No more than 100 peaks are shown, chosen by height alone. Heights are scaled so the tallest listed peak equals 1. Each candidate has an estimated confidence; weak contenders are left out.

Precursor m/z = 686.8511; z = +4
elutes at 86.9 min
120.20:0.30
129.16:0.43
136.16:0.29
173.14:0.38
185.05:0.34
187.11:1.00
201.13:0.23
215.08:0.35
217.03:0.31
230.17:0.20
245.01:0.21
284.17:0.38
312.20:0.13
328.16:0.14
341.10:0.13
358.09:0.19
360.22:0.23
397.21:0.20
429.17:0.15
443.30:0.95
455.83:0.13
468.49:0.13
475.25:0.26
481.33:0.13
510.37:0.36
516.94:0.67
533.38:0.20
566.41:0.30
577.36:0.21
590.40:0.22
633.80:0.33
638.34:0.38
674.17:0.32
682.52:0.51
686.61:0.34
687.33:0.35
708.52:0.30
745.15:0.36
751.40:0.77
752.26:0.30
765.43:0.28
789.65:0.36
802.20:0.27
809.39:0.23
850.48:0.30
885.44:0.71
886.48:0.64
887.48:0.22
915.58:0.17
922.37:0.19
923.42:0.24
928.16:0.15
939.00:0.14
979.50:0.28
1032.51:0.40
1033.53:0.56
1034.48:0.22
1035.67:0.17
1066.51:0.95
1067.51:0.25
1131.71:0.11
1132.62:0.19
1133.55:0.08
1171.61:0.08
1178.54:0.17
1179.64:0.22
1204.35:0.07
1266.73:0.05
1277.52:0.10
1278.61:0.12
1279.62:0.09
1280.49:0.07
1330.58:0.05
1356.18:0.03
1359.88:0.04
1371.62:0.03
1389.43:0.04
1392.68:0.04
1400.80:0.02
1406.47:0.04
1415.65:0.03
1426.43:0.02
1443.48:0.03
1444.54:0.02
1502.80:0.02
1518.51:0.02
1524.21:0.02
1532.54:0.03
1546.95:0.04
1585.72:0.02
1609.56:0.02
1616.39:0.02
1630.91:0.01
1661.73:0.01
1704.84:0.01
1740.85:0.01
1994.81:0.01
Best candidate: QTFDEADKNGDGSLSISEVLQLLHK, confident
Modifications: none | Calculated mass: 2743.3665 Da | Precursor mass error: +3.2 ppm | Explained intensity: 36% | Bonds covered: 13 of 24 | Organism: Mus musculus | Measured neutral mass: 2743.375 Da
Fragment matches: {"1066.51": "y9", "751.40": "y6", "682.52": "prec-H2O^4+", "129.16": "y1-H2O", "638.34": "y5", "284.17": "y2", "510.37": "y4", "633.80": "y11^2+", "674.17": "b6-H2O or b13-H2O^2+", "752.26": "y6 13C", "120.20": "imm F", "850.48": "y7", "979.50": "y8", "475.25": "b4-NH3", "1067.51": "y9 13C", "360.22": "b3-NH3", "590.40": "y10^2+", "1179.64": "y10", "397.21": "y3", "230.17": "b2", "939.00": "b18-H2O^2+", "468.49": "b8^2+", "1278.61": "b12", "1279.62": "b12 13C", "1204.35": "b11-NH3", "1266.73": "y11"}

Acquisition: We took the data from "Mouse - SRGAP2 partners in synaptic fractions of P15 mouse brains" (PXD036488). Sample: Mus musculus. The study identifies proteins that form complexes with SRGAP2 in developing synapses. The protein sample was treated with trypsin for digestion. The measurements used Orbitrap Fusion as the mass spectrometer and HCD for fragmentation. Fragment masses are of low resolution, good to about 0.5 m/z.